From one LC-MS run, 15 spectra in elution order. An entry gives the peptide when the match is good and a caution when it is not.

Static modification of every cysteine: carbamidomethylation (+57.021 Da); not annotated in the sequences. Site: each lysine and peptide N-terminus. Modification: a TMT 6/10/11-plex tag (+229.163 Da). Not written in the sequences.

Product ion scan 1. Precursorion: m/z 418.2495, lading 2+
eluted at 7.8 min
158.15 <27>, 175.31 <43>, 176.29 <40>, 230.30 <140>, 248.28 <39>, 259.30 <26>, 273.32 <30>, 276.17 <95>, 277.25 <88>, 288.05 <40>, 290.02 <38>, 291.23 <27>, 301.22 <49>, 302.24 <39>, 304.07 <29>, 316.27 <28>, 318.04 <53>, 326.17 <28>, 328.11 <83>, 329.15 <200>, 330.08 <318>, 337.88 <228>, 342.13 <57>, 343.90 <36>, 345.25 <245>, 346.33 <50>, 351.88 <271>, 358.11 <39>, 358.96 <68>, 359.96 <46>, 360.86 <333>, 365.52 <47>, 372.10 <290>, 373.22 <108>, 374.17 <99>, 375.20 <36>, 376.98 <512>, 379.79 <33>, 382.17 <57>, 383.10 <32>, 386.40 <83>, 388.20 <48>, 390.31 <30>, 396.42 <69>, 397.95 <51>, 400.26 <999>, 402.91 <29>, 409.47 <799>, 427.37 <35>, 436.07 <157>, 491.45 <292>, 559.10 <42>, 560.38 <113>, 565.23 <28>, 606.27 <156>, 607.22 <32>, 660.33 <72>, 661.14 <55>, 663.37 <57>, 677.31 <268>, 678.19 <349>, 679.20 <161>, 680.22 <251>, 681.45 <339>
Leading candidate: unknown

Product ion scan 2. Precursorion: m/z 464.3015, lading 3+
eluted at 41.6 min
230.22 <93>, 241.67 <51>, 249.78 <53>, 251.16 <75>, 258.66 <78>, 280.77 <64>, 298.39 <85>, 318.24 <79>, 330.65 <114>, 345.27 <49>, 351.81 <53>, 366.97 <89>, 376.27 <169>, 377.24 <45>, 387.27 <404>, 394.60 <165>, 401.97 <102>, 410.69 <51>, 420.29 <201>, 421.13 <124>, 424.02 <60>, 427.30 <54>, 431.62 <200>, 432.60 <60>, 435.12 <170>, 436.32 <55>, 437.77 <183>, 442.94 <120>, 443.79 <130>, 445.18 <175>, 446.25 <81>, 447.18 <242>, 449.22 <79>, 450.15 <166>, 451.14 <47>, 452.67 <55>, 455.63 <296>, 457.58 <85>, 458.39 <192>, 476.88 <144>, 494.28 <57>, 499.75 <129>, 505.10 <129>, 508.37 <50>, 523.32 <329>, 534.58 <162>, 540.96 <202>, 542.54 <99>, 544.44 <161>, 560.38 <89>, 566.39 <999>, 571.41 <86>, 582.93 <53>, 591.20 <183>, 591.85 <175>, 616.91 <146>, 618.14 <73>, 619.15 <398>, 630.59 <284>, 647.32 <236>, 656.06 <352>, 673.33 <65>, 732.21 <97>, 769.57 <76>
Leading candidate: unknown

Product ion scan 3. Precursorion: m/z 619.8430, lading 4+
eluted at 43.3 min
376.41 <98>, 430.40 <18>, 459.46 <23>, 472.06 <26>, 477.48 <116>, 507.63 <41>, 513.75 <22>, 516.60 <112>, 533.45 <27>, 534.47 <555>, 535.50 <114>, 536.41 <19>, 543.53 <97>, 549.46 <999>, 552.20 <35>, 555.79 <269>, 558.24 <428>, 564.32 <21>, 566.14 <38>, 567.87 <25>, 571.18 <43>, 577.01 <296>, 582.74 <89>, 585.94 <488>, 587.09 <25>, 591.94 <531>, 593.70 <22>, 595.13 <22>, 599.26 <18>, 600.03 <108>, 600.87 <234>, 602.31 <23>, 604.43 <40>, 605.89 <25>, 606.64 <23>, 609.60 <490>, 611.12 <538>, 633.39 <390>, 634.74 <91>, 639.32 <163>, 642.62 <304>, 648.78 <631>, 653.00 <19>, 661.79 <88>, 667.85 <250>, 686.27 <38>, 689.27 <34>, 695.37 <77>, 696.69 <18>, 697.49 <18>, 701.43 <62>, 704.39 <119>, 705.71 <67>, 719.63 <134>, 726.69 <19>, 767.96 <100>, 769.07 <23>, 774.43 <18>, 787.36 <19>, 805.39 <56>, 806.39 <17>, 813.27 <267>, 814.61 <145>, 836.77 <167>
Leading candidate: NVIQEPRPCGGPHTAVGTK, 0.95
Bond coverage: 9 of 18
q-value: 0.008
From protein: Dolichyldiphosphatase 1 (DOLPP1, Q86YN1)
Fragment matches: y3 at 534.47, b14+++ at 591.94, b13+++ at 558.24, y4 at 633.39, b5 at 813.27, b13++ at 836.77, b11++ at 719.63, y5 at 704.39, y2 at 477.48, y3 isotope at 535.50, b12++ at 767.96, y1 at 376.41, y6 at 805.39, y6 isotope at 806.39

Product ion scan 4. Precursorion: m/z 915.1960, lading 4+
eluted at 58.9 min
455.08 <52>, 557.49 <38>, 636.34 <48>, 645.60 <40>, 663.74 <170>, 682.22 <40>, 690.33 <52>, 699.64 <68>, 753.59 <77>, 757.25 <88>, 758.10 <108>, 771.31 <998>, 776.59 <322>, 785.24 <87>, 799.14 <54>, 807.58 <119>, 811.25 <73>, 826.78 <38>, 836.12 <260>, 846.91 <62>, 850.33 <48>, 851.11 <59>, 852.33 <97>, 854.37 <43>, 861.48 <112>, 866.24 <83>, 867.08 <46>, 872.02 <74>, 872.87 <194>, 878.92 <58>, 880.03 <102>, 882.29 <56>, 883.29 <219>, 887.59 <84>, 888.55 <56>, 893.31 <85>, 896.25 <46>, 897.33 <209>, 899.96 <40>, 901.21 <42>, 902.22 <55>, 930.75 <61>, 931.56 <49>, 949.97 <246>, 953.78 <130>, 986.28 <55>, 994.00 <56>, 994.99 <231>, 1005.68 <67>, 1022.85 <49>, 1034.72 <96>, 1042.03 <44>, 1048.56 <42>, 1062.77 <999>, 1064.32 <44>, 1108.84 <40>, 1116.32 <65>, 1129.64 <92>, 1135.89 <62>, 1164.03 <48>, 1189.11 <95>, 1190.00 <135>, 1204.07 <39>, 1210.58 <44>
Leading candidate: none found

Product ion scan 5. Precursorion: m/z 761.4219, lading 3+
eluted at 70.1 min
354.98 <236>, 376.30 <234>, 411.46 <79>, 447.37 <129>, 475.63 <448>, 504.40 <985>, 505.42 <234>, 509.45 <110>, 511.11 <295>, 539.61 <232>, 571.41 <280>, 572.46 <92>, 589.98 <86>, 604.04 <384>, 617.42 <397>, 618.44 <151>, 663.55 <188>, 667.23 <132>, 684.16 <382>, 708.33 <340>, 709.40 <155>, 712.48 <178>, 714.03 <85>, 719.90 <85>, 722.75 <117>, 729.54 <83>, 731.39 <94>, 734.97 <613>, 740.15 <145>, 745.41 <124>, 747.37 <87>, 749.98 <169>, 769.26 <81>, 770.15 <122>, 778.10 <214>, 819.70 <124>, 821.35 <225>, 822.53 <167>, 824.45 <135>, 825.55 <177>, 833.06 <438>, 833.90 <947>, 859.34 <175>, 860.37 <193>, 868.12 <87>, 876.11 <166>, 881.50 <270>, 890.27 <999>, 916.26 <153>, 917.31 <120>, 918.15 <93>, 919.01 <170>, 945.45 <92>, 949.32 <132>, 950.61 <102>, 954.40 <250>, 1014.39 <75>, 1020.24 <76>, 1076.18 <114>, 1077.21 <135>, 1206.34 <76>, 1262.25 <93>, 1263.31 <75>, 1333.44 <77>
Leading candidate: no confident match

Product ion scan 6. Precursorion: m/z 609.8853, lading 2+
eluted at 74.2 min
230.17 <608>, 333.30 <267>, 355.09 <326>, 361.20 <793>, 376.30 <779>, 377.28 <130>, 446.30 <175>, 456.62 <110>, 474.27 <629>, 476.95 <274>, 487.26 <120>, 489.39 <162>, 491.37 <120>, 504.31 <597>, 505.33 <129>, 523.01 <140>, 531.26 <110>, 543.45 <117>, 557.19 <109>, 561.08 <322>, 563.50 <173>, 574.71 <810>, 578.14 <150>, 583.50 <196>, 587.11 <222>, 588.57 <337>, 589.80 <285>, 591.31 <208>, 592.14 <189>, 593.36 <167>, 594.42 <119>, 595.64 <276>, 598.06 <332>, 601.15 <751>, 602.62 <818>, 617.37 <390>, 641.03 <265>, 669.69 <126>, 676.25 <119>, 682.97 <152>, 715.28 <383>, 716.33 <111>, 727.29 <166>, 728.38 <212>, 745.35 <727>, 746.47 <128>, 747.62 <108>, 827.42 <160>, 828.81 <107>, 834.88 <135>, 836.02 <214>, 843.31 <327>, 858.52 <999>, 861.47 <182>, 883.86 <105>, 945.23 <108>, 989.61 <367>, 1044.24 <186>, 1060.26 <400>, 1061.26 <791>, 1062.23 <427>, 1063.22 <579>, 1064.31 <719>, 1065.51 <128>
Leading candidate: unknown

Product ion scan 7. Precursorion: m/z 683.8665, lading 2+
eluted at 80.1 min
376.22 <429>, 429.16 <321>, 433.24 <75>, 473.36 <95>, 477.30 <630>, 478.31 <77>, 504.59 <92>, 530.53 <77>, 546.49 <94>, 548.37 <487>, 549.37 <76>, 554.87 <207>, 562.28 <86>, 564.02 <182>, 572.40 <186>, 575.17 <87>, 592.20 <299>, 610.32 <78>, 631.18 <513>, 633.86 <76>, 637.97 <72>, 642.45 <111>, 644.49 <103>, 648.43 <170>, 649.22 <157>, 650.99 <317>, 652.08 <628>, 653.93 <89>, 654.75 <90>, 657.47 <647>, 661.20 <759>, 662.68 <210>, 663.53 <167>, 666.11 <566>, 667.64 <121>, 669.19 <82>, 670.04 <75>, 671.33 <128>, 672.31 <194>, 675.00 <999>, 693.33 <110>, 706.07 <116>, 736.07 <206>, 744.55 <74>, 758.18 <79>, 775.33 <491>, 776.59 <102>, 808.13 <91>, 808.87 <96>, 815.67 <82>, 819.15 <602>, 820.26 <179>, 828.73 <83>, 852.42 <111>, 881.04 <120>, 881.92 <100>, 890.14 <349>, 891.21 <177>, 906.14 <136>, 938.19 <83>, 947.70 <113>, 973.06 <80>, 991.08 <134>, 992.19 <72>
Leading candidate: unidentified

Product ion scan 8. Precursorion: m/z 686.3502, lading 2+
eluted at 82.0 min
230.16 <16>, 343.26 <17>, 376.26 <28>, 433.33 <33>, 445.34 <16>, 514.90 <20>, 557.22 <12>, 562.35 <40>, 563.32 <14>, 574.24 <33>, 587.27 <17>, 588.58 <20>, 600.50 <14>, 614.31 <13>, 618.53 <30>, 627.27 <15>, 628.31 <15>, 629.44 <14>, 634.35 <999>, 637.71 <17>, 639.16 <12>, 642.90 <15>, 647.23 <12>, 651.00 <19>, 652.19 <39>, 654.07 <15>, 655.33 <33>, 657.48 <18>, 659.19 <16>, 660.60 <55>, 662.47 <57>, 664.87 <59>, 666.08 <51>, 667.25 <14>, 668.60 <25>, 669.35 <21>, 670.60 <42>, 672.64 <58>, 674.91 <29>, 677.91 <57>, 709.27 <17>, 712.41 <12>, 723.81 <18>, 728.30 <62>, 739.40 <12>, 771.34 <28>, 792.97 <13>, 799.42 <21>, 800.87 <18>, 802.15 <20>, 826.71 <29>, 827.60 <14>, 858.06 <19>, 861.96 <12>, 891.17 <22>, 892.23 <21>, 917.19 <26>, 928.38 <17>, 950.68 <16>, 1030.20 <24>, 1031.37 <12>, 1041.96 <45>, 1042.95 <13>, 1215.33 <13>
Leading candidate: not identified

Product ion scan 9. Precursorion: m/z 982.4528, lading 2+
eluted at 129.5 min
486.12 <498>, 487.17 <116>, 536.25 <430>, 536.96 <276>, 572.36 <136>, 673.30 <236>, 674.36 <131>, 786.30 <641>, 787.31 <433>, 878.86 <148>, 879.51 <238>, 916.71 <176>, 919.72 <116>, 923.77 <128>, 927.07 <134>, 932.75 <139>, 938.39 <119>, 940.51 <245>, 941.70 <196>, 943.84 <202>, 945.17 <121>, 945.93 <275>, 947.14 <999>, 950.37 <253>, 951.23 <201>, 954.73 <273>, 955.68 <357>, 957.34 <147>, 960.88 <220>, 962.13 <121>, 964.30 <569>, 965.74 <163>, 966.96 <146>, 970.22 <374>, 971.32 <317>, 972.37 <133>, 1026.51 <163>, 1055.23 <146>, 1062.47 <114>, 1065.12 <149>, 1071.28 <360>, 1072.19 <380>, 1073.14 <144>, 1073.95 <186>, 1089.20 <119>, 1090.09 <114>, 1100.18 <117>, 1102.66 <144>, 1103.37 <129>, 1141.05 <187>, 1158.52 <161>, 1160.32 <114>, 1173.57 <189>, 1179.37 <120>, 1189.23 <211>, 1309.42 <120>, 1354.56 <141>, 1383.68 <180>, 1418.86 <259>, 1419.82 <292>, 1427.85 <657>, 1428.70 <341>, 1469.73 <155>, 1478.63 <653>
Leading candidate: none found

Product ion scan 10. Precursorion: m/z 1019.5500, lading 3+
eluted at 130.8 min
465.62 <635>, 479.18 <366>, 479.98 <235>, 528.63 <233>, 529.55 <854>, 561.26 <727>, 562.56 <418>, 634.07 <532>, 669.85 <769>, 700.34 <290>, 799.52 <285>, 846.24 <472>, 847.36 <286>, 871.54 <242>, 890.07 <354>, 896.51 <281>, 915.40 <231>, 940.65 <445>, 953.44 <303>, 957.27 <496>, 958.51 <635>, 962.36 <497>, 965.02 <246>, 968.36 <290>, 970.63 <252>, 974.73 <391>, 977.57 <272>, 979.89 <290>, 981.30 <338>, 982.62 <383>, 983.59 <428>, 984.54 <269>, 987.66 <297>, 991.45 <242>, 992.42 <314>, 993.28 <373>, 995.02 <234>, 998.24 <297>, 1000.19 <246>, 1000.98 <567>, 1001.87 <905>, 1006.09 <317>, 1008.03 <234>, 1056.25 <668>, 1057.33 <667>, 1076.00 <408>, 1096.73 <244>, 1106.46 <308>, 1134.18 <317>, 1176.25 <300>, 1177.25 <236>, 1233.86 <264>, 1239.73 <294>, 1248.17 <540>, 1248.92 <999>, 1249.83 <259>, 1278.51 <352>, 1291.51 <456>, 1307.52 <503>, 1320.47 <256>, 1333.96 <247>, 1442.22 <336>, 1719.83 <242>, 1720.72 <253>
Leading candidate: no peptide assigned

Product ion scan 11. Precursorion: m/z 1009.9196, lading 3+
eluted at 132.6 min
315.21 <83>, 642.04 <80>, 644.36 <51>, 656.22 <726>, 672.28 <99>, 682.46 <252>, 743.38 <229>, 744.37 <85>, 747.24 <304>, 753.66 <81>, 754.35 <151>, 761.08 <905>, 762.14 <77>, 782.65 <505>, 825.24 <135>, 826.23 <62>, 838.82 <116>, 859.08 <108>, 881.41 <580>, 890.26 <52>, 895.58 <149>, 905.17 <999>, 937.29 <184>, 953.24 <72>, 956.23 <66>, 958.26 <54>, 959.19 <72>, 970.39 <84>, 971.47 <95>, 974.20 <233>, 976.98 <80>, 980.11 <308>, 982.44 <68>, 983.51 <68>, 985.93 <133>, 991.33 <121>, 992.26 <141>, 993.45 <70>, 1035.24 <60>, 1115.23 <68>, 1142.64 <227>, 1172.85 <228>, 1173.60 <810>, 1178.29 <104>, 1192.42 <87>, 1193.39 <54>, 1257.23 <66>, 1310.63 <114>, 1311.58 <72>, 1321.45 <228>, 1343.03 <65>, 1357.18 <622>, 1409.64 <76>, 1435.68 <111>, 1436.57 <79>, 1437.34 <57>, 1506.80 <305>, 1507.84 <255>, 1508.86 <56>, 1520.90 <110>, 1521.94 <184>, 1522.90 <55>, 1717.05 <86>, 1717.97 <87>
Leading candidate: unidentified

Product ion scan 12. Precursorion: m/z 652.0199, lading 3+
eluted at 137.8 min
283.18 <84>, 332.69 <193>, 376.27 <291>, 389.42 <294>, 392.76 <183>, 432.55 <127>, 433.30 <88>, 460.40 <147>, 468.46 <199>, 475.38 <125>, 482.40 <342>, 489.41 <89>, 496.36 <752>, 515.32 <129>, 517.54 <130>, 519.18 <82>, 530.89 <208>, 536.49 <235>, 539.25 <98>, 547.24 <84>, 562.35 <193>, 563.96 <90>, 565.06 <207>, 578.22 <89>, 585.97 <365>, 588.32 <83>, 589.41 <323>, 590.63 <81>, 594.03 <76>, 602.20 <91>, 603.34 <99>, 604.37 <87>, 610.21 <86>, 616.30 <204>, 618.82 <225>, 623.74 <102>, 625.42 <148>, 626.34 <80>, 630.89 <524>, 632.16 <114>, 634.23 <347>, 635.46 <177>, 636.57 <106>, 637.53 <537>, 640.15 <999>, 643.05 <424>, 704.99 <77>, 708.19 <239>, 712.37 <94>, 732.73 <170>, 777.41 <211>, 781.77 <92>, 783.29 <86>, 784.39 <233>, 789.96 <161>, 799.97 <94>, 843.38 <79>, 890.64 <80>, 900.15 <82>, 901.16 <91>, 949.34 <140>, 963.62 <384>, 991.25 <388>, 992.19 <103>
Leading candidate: TPHVLWPWGCDK, 0.75 or other, 0.25
Fragment matches: y6++ at 496.36, y6 at 991.25, b6 at 963.62, b6++ at 482.40, y7++ at 589.41, b5++ at 389.42, y1 at 376.27, y4 at 708.19, b5 at 777.41, b7++ at 530.89, b4++ at 332.69, b11++ at 789.96, y6 isotope at 992.19, b8++ at 623.74, b3-H2O at 547.24, b3++ at 283.18

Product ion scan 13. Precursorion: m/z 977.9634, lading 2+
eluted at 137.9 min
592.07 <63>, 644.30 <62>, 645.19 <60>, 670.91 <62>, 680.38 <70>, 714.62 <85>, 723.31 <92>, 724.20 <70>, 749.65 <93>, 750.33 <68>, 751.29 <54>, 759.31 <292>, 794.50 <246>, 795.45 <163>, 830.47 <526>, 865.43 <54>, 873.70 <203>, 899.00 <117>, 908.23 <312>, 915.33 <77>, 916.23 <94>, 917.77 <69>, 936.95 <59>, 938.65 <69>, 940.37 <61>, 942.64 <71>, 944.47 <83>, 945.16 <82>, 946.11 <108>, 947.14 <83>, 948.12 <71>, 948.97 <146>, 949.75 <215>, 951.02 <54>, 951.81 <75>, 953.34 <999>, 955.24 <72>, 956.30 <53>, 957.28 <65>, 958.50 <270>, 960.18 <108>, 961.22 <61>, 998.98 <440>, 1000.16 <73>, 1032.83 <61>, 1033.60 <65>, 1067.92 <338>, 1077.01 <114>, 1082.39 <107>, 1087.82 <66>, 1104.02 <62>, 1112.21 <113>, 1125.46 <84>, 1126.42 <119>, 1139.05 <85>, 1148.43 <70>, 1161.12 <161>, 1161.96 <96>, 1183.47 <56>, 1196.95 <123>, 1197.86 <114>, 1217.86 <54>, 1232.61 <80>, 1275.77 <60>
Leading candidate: unidentified

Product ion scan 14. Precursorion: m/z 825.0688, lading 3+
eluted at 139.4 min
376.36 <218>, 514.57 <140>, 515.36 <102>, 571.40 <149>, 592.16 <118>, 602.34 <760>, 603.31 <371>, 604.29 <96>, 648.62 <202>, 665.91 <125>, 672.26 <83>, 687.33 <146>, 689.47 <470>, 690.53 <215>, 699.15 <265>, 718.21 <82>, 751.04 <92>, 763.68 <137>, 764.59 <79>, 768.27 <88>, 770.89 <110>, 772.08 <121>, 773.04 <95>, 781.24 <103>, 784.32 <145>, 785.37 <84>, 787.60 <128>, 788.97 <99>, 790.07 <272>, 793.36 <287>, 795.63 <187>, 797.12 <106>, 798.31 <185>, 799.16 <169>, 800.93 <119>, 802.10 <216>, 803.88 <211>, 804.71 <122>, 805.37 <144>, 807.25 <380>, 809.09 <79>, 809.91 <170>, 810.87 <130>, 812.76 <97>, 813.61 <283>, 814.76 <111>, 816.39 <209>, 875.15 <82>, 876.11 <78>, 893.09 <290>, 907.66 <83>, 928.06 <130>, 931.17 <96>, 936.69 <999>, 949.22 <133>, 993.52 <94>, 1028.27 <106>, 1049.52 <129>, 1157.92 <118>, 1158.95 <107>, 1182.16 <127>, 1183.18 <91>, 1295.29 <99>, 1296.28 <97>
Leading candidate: M[+15.9949]FAEEEAELTQEMSPEK, 0.85 or other, 0.15
Bond coverage: 6 of 16
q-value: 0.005
From protein: Nucleotide exchange factor SIL1 (SIL1, Q9H173)
Fragment matches: b14++ at 936.69, y3 at 602.34, y4 at 689.47, y3 isotope at 603.31, b13++ at 893.09, b10++ at 699.15, y1 at 376.36, y4 isotope at 690.53, b9++ at 648.62, b8++ at 592.16

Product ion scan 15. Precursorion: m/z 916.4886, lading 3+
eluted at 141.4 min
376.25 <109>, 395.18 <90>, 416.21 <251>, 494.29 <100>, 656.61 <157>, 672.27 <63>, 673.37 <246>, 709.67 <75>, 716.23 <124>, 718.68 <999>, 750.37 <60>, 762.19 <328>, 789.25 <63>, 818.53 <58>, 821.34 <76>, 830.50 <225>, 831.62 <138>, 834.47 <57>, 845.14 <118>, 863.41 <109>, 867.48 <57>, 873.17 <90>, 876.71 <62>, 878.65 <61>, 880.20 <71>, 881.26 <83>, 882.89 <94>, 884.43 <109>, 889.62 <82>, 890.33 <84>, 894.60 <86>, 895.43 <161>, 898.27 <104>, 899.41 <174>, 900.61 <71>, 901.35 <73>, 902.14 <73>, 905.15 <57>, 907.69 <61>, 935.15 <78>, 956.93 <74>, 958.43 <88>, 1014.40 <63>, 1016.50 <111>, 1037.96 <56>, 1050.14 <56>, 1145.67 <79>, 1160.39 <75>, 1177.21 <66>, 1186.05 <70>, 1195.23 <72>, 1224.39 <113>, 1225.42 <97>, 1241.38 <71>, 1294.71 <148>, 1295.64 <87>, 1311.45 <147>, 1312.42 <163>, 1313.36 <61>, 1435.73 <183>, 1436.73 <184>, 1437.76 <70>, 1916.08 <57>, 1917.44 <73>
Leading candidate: not identified

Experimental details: The origin of the sample is Homo sapiens. The sample: run type: fraction series; material: hiPSC-derived pancreatic endocrine cells and adult pancreatic islets (mixed in TMT pool); extract: basic pH reversed-phase peptide fraction. Cleaved with trypsin. Precursors were fragmented using CID; instrument: Orbitrap Fusion. Fragments were measured at unit resolution, so match them within 0.5 m/z.